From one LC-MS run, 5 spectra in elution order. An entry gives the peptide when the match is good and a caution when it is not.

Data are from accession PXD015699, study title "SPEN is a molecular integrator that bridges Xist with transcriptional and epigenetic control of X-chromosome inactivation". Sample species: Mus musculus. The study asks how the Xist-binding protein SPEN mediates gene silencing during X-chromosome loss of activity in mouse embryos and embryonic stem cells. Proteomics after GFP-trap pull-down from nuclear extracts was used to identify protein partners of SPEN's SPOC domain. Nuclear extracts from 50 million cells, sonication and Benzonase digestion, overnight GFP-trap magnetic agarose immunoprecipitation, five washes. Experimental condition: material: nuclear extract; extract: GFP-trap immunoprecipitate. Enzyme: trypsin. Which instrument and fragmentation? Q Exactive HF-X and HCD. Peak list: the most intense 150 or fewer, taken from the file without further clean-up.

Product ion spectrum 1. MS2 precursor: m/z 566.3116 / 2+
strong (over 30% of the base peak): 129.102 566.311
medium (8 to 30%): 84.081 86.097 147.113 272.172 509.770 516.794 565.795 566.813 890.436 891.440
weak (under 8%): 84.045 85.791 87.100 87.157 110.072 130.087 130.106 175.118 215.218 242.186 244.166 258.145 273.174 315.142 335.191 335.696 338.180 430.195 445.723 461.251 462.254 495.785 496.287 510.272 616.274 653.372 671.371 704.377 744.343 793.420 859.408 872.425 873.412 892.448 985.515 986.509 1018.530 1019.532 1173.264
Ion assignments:
129.102 y1-H2O
566.311 precursor 2+
890.436 y7
509.770 y8 2+
566.813 precursor 2+ isotope
147.113 y1
84.081 imm K-NH3
86.097 imm L/I
891.440 y7 isotope
510.272 y8 2+ isotope
461.251 y3
242.186 b2
130.087 y1-NH3
130.106 y1-H2O isotope
873.412 y7-NH3
704.377 y5
872.425 y7-H2O
985.515 b8
445.723 y7 2+
430.195 internal GEKD
892.448 y7 2nd isotope
258.145 y2-NH3
1018.530 y8
1019.532 y8 isotope
671.371 b6
84.045 imm E-H2O
462.254 y3 isotope
87.100 imm L/I isotope
Sequence: IKGEKDWQK (firm)

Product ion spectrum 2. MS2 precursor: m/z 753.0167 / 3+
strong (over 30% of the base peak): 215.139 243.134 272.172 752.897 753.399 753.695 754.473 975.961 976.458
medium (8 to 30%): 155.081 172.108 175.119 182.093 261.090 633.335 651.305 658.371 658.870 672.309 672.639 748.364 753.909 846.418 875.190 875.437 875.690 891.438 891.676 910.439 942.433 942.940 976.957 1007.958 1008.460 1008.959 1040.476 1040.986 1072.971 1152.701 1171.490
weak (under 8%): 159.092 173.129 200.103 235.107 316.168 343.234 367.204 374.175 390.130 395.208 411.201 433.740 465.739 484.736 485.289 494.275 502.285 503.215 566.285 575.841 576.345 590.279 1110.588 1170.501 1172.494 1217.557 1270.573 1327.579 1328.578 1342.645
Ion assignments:
243.134 b2
976.458 b16 2+
215.139 a2
975.961 y16-CH4SO 2+
1008.460 y16 2+ isotope
1007.958 y16 2+
175.119 y1
976.957 b16 2+ isotope
910.439 y15-CH4SO 2+
1008.959 y16 2+ 2nd isotope
942.433 y15 2+
942.940 y15 2+ isotope
672.639 y16 3+ isotope
672.309 y16 3+
503.215 b4
374.175 b3
1328.578 b11 isotope
465.739 y7 2+
590.279 y9-NH3 2+
566.285 y4
1327.579 b11
502.285 y4-CH4SO
433.740 y7-CH4SO 2+
390.130 internal EME
Sequence: LEMEMEAARHEHQVM(+15.99)LMR (tentative); or LEMEMEAARHEHQVMLM(+15.99)R (speculative)
The doubt is over which residue is modified.

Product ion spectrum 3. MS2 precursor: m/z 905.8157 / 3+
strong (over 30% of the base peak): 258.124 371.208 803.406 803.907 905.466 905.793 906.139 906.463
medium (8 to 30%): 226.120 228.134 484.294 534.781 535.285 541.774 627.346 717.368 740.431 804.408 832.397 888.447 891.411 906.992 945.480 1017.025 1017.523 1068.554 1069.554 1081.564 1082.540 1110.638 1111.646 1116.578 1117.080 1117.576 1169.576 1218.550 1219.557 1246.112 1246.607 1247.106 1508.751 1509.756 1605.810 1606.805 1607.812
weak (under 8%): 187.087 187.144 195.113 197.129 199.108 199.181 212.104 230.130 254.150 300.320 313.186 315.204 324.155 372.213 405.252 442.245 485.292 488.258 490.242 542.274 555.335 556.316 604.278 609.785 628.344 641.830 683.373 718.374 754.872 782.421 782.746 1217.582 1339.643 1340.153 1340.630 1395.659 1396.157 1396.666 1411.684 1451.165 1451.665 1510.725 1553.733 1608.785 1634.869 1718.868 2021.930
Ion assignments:
803.406 y14 2+
258.124 b2
803.907 y14 2+ isotope
371.208 b3
1605.810 y14
945.480 y8
832.397 y7
1606.805 y14 isotope
804.408 y14 2+ 2nd isotope
1117.080 y20 2+ isotope
1110.638 b10
1116.578 y20 2+
1017.025 y18 2+
1017.523 y18 2+ isotope
1082.540 y9
1169.576 y10
717.368 y6
1508.751 y13
1607.812 y14 2nd isotope
1111.646 b10 isotope
541.774 y9 2+
1117.576 y20 2+ 2nd isotope
228.134 internal LN
1509.756 y13 isotope
484.294 b4
372.213 b3 isotope
230.130 a2
555.335 b5
313.186 internal LAQ
754.872 y13 2+
604.278 y5
718.374 y6 isotope
195.113 internal PP
542.274 y9 2+ isotope
490.242 y4
324.155 internal PPE
1718.868 y15
641.830 y11 2+
1411.684 y12
Sequence: AWLLAQGKELPPELSHLDLNSPMR (firm)

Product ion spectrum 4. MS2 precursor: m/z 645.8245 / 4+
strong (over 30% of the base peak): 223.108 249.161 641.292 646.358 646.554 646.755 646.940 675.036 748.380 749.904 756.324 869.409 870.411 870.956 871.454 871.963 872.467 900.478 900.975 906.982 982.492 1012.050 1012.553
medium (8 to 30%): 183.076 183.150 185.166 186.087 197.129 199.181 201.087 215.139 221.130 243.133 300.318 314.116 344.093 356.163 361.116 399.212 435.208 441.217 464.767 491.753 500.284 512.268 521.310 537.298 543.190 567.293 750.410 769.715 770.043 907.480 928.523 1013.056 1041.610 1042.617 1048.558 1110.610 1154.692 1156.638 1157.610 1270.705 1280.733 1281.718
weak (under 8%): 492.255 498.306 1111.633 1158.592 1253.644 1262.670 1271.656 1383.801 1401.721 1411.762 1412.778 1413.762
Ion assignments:
223.108 a2
900.478 y16 2+
900.975 y16 2+ isotope
749.904 y13 2+
748.380 y20 3+
750.410 y13 2+ isotope
1048.558 y19-H2O 2+
1110.610 y9
399.212 y3
1280.733 y11
498.306 y8 2+
1411.762 y12
Sequence: SYSESQVGPFSMGLDLKEIISHR (good)

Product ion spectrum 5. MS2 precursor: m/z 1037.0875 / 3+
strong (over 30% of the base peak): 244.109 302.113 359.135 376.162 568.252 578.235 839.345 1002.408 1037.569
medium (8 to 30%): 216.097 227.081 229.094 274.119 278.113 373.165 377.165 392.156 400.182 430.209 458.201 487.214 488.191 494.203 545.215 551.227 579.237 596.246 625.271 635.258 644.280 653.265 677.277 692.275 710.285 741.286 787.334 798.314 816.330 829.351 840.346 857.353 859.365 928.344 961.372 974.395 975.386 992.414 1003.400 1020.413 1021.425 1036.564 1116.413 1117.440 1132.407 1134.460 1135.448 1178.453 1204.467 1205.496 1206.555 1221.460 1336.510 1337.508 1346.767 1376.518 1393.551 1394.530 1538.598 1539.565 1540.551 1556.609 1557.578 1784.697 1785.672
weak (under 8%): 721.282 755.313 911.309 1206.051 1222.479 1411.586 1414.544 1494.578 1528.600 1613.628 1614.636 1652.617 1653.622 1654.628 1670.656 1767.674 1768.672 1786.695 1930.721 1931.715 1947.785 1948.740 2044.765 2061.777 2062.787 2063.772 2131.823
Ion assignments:
376.162 b5
359.135 y3-NH3
578.235 b7-H2O
839.345 b10-H2O
302.113 internal DW
244.109 b3-H2O
568.252 a7
1002.408 b11-H2O
274.119 internal DW-CO
635.258 b8-H2O
1020.413 b11
857.353 b10
1336.510 b14
488.191 internal DWW
545.215 y4-NH3
692.275 b9-H2O
596.246 b7
278.113 internal YN
840.346 b10-H2O isotope
1134.460 b12
373.165 internal WW
392.156 internal NYN
377.165 b5 isotope
1337.508 b14 isotope
579.237 b7-H2O isotope
1538.598 b16-H2O
1556.609 b16
653.265 b8
1393.551 b15
1539.565 b16-NH3
1117.440 b12-NH3
229.094 internal GGN
1376.518 b15-NH3
625.271 a8
1021.425 b11 isotope
216.097 internal SQ
677.277 y5
400.182 internal QGVD
458.201 internal GVDW
816.330 y7-NH3
710.285 b9
1204.467 b13-NH3
1784.697 b19
1947.785 b20
1930.721 b20-NH3
1767.674 b19-NH3
2061.777 b21
1670.656 b18
2062.787 b21 isotope
1614.636 b17 isotope
1768.672 b19-NH3 isotope
1931.715 b20-NH3 isotope
1613.628 b17
1652.617 b18-H2O
2044.765 b21-NH3
1653.622 b18-H2O isotope
1654.628 b18-H2O 2nd isotope
2131.823 b22-NH3
Sequence: GFGGGGYGGFYNSDGYGGNYNSQGVDWWGN (firm)